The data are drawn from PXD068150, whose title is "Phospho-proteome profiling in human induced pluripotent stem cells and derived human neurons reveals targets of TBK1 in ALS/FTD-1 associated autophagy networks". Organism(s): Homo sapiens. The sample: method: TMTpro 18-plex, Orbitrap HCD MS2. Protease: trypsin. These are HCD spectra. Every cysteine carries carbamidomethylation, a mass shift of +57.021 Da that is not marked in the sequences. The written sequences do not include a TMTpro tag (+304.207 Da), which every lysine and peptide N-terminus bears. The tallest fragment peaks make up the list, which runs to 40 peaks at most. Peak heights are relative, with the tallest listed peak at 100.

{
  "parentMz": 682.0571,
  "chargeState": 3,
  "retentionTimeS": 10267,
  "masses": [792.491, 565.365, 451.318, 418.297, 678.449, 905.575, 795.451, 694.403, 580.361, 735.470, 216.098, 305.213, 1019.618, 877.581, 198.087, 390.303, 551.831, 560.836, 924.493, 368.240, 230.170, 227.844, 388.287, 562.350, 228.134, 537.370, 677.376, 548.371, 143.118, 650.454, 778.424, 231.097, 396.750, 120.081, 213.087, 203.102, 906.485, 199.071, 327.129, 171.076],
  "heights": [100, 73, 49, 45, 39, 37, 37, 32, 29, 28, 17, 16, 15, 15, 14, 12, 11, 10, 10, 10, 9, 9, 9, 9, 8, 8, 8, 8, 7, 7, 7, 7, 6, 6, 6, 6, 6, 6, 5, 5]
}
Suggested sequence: LFIGGLNTETNEK (near certain)
Modified residues: only the fixed ones; Calculated monoisotopic mass: 2043.1498 Da; Matched intensity: 87%; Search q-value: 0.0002; Residues the ladder does not order: none
Explained peaks: y1 (451.318), y2 (580.361), y3 (694.403), y4 (795.451), y5 (924.493), b1 (418.297), b2 (565.365), b3 (678.449), b4 (735.470), b5 (792.491), b6 (905.575), b7 (1019.618), y2-H2O (562.350), y3-NH3 (677.376), y4-NH3 (778.424), y5-H2O (906.485), a1 (390.303), a2 (537.370), a3 (650.454), a6 (877.581), internal NT-H2O (198.087), internal TE-CO (203.102), internal TE-H2O (213.087), internal NT (216.098), internal LN (228.134), internal TE (231.097), imm. F (120.081), intact tag (305.213)